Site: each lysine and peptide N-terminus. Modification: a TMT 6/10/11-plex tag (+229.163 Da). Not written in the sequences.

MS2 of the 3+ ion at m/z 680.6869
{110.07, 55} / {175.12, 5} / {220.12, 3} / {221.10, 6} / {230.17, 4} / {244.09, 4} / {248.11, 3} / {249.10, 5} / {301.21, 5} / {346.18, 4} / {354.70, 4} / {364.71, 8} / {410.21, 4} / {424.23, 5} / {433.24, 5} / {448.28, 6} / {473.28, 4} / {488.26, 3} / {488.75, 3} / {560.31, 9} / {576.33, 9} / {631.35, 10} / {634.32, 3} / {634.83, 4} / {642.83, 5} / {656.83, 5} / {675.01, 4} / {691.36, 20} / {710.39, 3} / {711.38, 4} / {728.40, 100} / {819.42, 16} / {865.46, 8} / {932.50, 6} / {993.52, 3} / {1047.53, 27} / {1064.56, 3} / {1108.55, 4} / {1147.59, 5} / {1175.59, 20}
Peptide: AFQDQLDQHPASGALGR
Conf.: almost certain, 99%
Mods: only the fixed ones
Elemental formula: C85[13C]4H139N26[15N]O28
Theoretical neutral mass: 2039.0387 Da
Precursor mass error: +0.1 ppm
Backbone bonds with an ion: 13 of 16
Precursor neutral mass: 2039.039 Da
Stretches of unproven order: G13-G16
Ion assignments: 175.12 = y1 | 473.28 = y5 | 560.31 = y6 | 631.35 = y7 | 728.40 = y8 | 364.71 = y8++ | 865.46 = y9 | 433.24 = y9++ | 993.52 = y10 | 1108.55 = y11 | 301.21 = b1 | 448.28 = b2 | 576.33 = b3 | 691.36 = b4 | 819.42 = b5 | 932.50 = b6 | 1047.53 = b7 | 1175.59 = b8 | 656.83 = b9++ | 710.39 = y8-H2O | 711.38 = y8-NH3 | 424.23 = y9-H2O++ | 488.26 = y10-H2O++ | 488.75 = y10-NH3++ | 1147.59 = a8 | 675.01 = precursor-NH3+++ | 244.09 = int(QD) | 110.07 = imm(H) | 230.17 = tag ion

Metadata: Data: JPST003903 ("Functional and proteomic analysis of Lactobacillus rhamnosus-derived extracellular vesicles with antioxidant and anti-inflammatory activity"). Sampled organism(s): Lacticaseibacillus rhamnosus. Experimental condition: strain: BS-Pro-8 (KCTC 15876BP); material: bacterial vesicles (extracellular vesicles and cell-derived vesicles, pooled); method: TMT 6-plex, nano-LC C18, Orbitrap Exploris 480; tmt channels: extracellular vesicles and cell-derived vesicles. Protease used: trypsin. These are HCD spectra.